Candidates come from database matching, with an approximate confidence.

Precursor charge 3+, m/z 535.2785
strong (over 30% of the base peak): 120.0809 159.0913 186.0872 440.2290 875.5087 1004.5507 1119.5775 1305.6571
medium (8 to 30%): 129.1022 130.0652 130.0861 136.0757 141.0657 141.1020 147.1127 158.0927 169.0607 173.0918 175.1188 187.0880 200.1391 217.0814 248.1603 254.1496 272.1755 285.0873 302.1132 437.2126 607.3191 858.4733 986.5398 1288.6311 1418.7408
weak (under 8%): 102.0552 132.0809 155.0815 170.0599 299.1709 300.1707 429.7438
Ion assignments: [(1119.5775, "y9"), (875.5087, "y7"), (186.0872, "b2"), (1305.6571, "y10"), (159.0913, "imm W"), (1004.5507, "y8"), (120.0809, "imm F"), (169.0607, "b2-NH3"), (986.5398, "y8-H2O"), (1418.7408, "y11"), (1288.6311, "y10-NH3"), (129.1022, "y1-H2O"), (147.1127, "y1"), (130.0861, "y1-NH3"), (272.1755, "internal-LW-CO"), (158.0927, "a2"), (173.0918, "y3-NH3++"), (302.1132, "internal-WD"), (248.1603, "y2"), (102.0552, "imm E"), (300.1707, "internal-LW"), (299.1709, "b3"), (429.7438, "y7-NH3++")]
Possible sequences:
1. ANLWDEPIRFNTK: firm, 99%
Modifications: none
Calculated mass: 1602.8154 Da
Error: -1.1 ppm
Cleavages seen: 7 of 12
Protein's organism: Danio rerio
Neutral mass: 1602.814 Da
Residues the ladder does not order: A1-N2, P7-N11

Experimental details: Sample species: Danio rerio. Sample conditions: material: larval heads. Proteins were digested with trypsin. Recorded on Q Exactive. Note that fragments of known charge are reported as if singly charged.